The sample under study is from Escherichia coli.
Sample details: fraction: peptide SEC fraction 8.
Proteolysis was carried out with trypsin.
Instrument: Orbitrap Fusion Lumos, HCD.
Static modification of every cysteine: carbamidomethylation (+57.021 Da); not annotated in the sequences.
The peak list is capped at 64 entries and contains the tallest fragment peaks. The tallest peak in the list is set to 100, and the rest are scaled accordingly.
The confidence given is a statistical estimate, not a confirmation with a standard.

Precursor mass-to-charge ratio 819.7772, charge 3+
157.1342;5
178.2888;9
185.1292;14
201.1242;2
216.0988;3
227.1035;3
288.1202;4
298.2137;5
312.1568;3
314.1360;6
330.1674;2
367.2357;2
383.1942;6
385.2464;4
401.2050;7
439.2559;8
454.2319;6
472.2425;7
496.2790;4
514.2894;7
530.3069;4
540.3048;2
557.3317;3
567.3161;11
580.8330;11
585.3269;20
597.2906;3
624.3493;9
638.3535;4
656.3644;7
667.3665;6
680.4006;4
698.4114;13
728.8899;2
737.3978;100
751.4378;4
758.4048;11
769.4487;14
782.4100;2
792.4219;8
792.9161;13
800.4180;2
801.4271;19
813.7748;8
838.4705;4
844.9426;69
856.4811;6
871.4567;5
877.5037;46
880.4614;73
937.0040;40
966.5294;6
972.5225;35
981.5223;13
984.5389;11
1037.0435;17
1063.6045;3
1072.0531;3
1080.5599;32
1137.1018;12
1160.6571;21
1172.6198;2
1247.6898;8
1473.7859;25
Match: LALSEALASQPESPSVPIHNQIR (prob. 99%)
Elemental formula: C107H177N31O35; Calculated monoisotopic mass: 2456.3023 Da; Precursor mass error: +3.0 ppm; Share of listed intensity explained: 93%; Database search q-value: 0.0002; Precursor neutral mass: 2456.310 Da
Fragment matches: a2 157.1342 | b2 185.1292 | internal LS 201.1242 | internal SQ 216.0988 | internal PE 227.1035 | internal SEA 288.1202 | b3 298.2137 | internal LSE-H2O 312.1568 | internal PES 314.1360 | internal LSE 330.1674 | b4-H2O 367.2357 | b4 385.2464 | internal ALSE 401.2050 | y7++ 439.2559 | b5-H2O 496.2790 | b5 514.2894 | y4 530.3069 | a6 557.3317 | b6-H2O 567.3161 | y10++ 580.8330 | b6 585.3269 | internal PESPSV 597.2906 | y11++ 624.3493 | y5 667.3665 | b7-H2O 680.4006 | b7 698.4114 | y13-NH3++ 728.8899 | y13++ 737.3978 | b8-H2O 751.4378 | y21+++ 758.4048 | b8 769.4487 | y14-H2O++ 792.4219 | y14-NH3++ 792.9161 | y14++ 801.4271 | precursor-H2O+++ 813.7748 | b9-H2O 838.4705 | y15++ 844.9426 | b9 856.4811 | y16-H2O++ 871.4567 | y7 877.5037 | y16++ 880.4614 | y17++ 937.0040 | b10-H2O 966.5294 | y18++ 972.5225 | b10 984.5389 | y19++ 1037.0435 | y9 1063.6045 | y20-NH3++ 1072.0531 | y20++ 1080.5599 | y21++ 1137.1018 | y10 1160.6571 | y22++ 1172.6198 | y11 1247.6898 | y13 1473.7859